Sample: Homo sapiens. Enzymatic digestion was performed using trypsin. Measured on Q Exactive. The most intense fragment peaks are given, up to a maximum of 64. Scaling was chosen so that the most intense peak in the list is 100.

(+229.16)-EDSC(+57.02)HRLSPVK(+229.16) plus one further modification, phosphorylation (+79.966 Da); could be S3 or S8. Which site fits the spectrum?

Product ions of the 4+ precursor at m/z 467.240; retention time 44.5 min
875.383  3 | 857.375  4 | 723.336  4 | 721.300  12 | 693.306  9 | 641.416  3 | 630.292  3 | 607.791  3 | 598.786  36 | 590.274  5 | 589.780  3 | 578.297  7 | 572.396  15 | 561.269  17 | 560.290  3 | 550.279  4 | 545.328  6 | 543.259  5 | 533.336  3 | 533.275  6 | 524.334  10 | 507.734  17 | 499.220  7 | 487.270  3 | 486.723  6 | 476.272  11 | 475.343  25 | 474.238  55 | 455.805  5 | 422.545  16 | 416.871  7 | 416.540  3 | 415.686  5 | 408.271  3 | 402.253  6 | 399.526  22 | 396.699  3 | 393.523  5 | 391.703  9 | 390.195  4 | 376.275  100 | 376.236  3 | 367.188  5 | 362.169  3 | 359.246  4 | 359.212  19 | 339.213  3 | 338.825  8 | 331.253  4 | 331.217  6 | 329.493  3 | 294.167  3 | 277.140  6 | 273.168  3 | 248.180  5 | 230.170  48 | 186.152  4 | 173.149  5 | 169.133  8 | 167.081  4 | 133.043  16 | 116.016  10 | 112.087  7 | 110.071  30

Ion evidence (b6++ at 507.734, b3 at 561.269 and b4 at 721.300) fits S8, not S3. The peptide is (+229.16)-EDSC(+57.02)HRLS(+79.97)PVK(+229.16), with the modification on S8.

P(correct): 99%
Assignments:
110.071 immonium H
112.087 immonium R-NH3
133.043 immonium C(cam)
230.170 tag ion
294.167 int. HR
331.217 a1
338.825 b6+++
359.212 b1
359.246 y1-NH3
376.275 y1
455.805 y6-H3PO4++
474.238 b2
475.343 y2
499.220 b6-NH3++
507.734 b6++
524.334 y7-H3PO4++
533.275 a3
543.259 b3-H2O
561.269 b3
572.396 y3
598.786 b8-H3PO4++
641.416 y4-H3PO4
693.306 a4
721.300 b4